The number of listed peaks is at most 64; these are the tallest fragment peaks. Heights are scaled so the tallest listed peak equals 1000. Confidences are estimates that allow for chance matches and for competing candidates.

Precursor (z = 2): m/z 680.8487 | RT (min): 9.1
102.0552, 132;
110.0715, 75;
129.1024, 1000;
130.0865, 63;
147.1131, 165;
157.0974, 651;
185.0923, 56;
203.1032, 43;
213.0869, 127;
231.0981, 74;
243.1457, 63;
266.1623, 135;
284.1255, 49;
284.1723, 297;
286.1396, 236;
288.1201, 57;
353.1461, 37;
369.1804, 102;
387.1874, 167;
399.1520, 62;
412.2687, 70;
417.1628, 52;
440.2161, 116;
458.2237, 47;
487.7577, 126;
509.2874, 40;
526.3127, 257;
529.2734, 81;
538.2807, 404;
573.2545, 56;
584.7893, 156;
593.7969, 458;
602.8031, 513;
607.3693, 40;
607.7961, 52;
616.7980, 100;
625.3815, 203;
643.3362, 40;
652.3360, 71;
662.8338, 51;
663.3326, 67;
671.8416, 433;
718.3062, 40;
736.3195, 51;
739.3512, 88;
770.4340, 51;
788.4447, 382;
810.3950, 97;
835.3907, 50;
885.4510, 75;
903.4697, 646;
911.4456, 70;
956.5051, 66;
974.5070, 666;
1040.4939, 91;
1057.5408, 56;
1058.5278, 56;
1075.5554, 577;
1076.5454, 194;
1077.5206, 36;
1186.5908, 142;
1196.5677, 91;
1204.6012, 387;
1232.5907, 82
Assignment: GVETADYVNKHK
Probability: 99%
PTMs: none | Molecular formula: C59H93N17O20 | Precursor mass error: +3.4 ppm | Bond coverage: 11 of 11 | Measured neutral mass: 1359.683 Da | Order not fixed by the main ion series: none
Explained peaks: {"102.0552": "imm E", "110.0715": "imm H", "129.1024": "a2", "130.0865": "y1-NH3", "147.1131": "y1", "157.0974": "b2", "203.1032": "internal ET-CO", "213.0869": "internal ET-H2O", "231.0981": "internal ET", "243.1457": "internal NK", "266.1623": "y2-H2O", "284.1723": "y2", "286.1396": "b3", "288.1201": "internal TAD", "369.1804": "b4-H2O", "387.1874": "b4", "412.2687": "y3", "417.1628": "internal ETAD", "440.2161": "b5-H2O", "458.2237": "b5", "487.7577": "y8++", "509.2874": "y4-NH3", "526.3127": "y4", "529.2734": "y9-H2O++", "538.2807": "y9++", "573.2545": "b6", "593.7969": "y10-H2O++", "602.8031": "y10++", "607.7961": "b11++", "625.3815": "y5", "643.3362": "y11-H2O++", "652.3360": "y11++", "671.8416": "prec-H2O++", "718.3062": "b7-H2O", "736.3195": "b7", "788.4447": "y6", "835.3907": "b8", "885.4510": "y7-H2O", "903.4697": "y7", "956.5051": "y8-H2O", "974.5070": "y8", "1057.5408": "y9-H2O", "1058.5278": "y9-NH3", "1075.5554": "y9", "1077.5206": "b10", "1186.5908": "y10-H2O", "1196.5677": "b11-H2O", "1204.6012": "y10"}

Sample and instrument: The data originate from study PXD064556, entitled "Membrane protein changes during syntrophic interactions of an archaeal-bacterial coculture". The study covers Nitratidesulfovibrio vulgaris str. Hildenborough and Methanococcus maripaludis S2. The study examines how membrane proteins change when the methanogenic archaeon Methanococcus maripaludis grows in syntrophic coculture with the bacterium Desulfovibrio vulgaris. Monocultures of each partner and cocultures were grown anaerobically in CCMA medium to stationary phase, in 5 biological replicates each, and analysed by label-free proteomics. Conditions of this sample: treatment: monoculture; material: whole cells; medium: CCMA medium, anaerobic, 37 °C; time: stationary phase. Proteins were digested with trypsin. Measured on Orbitrap Exploris 480 (HCD).